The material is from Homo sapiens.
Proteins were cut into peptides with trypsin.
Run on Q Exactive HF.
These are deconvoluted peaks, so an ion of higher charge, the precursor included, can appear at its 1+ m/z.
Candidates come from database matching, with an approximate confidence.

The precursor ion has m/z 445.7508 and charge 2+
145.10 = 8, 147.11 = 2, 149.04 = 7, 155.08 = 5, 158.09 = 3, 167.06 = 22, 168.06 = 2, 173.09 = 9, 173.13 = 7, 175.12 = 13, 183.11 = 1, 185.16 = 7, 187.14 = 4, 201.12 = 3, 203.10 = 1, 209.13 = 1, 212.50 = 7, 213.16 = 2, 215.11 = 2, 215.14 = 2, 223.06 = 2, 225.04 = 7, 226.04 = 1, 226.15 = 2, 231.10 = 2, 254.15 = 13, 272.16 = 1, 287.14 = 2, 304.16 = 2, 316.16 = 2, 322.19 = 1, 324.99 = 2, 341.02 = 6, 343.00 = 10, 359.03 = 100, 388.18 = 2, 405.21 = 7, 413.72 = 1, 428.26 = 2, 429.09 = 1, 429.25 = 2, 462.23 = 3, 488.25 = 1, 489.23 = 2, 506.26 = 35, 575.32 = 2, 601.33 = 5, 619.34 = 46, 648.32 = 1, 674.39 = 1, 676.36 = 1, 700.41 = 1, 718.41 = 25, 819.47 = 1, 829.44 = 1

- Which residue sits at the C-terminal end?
  The residue is arginine (R).

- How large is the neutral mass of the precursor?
  889.487 Da [(m/z − 1.00728) × 2].

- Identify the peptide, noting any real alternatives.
    ATVLTTER | 0.99

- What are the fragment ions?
  - 619.34: y5
- 506.26: y4
- 718.41: y6
- 175.12: y1
- 254.15: b3-H2O
- 173.09: b2
- 145.10: a2
- 185.16: VL-CO internal
- 173.13: TV-CO internal
- 405.21: y3
- 155.08: b2-H2O
- 601.33: y5-H2O
- 187.14: LT-CO internal
- 158.09: y1-NH3
- 201.12: TV internal
- 388.18: y3-NH3
- 489.23: y4-NH3
- 231.10: TE internal
- 215.14: LT internal
- 287.14: y2-NH3
- 213.16: VL internal
- 304.16: y2
- 488.25: y4-H2O
- 183.11: TV-H2O internal
- 203.10: TT internal
- 700.41: y6-H2O
- 272.16: b3

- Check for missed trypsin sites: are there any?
  No missed cleavages.